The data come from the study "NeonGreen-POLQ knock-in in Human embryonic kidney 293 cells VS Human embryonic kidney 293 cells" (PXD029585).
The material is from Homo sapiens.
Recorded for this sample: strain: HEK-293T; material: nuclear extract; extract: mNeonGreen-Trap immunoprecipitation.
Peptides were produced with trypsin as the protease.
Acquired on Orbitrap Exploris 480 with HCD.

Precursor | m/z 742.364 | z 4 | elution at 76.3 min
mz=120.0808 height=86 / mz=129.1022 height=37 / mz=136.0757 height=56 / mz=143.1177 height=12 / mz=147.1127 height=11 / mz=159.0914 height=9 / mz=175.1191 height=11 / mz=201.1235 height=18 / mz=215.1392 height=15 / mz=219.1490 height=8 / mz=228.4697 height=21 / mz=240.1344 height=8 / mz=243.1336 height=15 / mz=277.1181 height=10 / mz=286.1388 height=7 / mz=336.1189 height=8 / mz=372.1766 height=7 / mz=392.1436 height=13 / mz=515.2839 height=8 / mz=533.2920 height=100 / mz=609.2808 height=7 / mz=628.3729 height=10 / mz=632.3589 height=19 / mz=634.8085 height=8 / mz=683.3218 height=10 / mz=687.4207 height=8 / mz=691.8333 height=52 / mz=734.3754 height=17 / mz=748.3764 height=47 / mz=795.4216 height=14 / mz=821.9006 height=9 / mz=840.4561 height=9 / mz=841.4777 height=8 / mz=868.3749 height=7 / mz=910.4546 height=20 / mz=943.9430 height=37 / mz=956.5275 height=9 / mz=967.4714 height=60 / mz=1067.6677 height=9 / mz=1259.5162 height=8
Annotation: 120.0808 [imm(F)], 129.1022 [y1-H2O], 136.0757 [imm(Y)], 147.1127 [y1], 215.1392 [a2], 243.1336 [b2], 277.1181 [internal FE], 286.1388 [internal DIG], 336.1189 [internal GDY], 372.1766 [b3], 392.1436 [internal FED], 515.2839 [y5-H2O], 533.2920 [y5], 628.3729 [b5], 632.3589 [y6], 634.8085 [b11^2+], 683.3218 [b12-NH3^2+], 691.8333 [b12^2+], 748.3764 [b13^2+], 795.4216 [y7], 821.9006 [b14^2+], 910.4546 [y8], 943.9430 [b16^2+], 967.4714 [y9]
Sequences that fit:
#1 LEEKKPPEADMNIFEDIGDYVPSTTK | secure
Share of listed intensity explained: 79%
Bonds covered: 14 of 25
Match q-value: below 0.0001
Source protein: Protein Red (IK, Q13123)
Protein positions: 306-331
Organism: Homo sapiens
Stretches of unproven order: L1-E2, P6-M11, E15-D16, P22-T25